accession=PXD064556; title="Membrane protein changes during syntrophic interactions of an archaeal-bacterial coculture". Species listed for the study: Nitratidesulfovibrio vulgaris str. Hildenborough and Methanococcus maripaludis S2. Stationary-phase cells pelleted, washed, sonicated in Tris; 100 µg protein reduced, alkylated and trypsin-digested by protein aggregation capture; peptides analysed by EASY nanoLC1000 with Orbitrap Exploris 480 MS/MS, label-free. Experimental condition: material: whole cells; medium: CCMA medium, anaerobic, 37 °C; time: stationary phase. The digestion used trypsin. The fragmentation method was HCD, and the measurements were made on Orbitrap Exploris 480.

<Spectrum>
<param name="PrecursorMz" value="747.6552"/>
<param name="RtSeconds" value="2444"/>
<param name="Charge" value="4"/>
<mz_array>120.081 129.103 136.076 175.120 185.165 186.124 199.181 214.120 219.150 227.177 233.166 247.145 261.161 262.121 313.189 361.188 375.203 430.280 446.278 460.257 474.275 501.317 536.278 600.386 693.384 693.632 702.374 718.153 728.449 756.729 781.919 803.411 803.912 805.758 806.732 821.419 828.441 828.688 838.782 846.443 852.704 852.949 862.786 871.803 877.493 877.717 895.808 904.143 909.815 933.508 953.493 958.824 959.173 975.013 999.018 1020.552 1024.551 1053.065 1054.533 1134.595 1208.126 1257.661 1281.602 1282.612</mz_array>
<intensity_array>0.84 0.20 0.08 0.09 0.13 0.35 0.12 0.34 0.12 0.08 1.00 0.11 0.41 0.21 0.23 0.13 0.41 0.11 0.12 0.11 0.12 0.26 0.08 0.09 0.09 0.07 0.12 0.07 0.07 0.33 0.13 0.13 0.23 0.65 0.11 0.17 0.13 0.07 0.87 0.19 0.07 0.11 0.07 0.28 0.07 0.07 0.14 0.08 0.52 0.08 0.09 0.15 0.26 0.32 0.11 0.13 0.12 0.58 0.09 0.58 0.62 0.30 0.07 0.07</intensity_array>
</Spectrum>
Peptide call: LFNVVFYGVEKETGRIDYEQVAALAR
ID confidence: 99%
Competing matches: nothing close
Modified residues: none
Error: +12.2 ppm
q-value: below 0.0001
Source protein: Serine hydroxymethyltransferase (glyA, Q72CT0)
Protein positions: 135-160
Order not fixed by the main ion series: L1-F2, E10-K11, T13-D17, Y18-E19, A23-A25
What each peak is: 233.17 a2; 838.78 y22^3+; 120.08 imm(F); 805.76 y21^3+; 1208.13 y21^2+; 1134.60 y20^2+; 1053.07 y19^2+; 909.82 y24^3+; 375.20 b3; 261.16 b2; 186.12 internal NV-CO; 214.12 internal NV; 756.73 y20^3+; 975.01 y17^2+; 1257.66 y22^2+; 871.80 y23^3+; 501.32 y5; 313.19 internal NVV; 262.12 internal FN; 846.44 y15^2+; 781.92 y14^2+; 1020.55 y9; 361.19 internal FNV; 702.37 y19^3+; 1024.55 y18^2+; 446.28 a4; 474.28 b4; 219.15 internal VF-CO; 460.26 internal FNVV; 430.28 y4; 247.15 internal VF; 175.12 y1; 600.39 y6; 136.08 imm(Y); 728.45 y7